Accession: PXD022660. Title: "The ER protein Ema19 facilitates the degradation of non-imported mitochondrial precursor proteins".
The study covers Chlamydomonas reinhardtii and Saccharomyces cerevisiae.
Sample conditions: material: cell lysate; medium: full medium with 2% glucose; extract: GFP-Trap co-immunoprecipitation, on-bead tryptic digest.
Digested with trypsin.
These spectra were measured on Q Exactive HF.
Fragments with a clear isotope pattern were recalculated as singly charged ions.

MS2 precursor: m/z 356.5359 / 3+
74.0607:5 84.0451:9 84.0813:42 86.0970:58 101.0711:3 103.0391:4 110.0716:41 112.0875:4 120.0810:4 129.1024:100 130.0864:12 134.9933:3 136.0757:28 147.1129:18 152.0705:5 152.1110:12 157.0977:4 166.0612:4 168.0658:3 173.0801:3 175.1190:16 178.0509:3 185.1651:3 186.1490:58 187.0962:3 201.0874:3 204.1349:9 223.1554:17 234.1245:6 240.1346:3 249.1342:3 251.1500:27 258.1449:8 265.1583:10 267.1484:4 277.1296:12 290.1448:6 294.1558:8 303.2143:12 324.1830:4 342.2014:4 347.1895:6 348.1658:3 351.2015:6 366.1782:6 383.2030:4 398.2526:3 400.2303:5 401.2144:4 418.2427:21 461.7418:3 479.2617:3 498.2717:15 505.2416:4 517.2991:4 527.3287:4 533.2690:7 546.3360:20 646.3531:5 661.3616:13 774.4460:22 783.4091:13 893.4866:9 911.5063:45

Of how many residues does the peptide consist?
Residue count: 8.

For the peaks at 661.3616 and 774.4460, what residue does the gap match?
A residue mass of 113.0841, that of leucine or isoleucine (L/I), matches the observed gap of 113.0844.

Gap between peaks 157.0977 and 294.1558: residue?
Subtraction gives 137.0581, which matches the residue mass of histidine (H) (137.0589).

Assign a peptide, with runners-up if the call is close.
* (carb)-LHLDKDRK (confidence 90%)

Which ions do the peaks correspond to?
y1(2+) 74.0607 | immonium K-NH3 84.0813 | immonium L/I 86.0970 | immonium H 110.0716 | immonium R-NH3 112.0875 | a1 129.1024 | y1-NH3 130.0864 | y1 147.1129 | y2(2+) 152.1110 | b1 157.0977 | internal-HL-CO 223.1554 | internal-HL 251.1500 | y4-NH3(2+) 265.1583 | b2 294.1558 | y2 303.2143 | internal-HLD 366.1782 | b6(2+) 383.2030 | y3-H2O 400.2303 | y3-NH3 401.2144 | y3 418.2427 | y4 546.3360 | y5 661.3616 | y6 774.4460 | y7-H2O 893.4866 | y7 911.5063

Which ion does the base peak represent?
Identity of m/z 129.1024: a1 - the first residue (L), charge 1+, minus CO.

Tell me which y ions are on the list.
y1, y2, y3, y4, y5, y6 and y7.

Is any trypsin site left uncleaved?
Missed cleavages: 2; C-terminal to K5 and R7.

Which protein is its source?
Large ribosomal subunit protein uL24A (RPL26A, P05743, Saccharomyces cerevisiae), residues 109 to 116 (other genes whose proteins hold it: 1).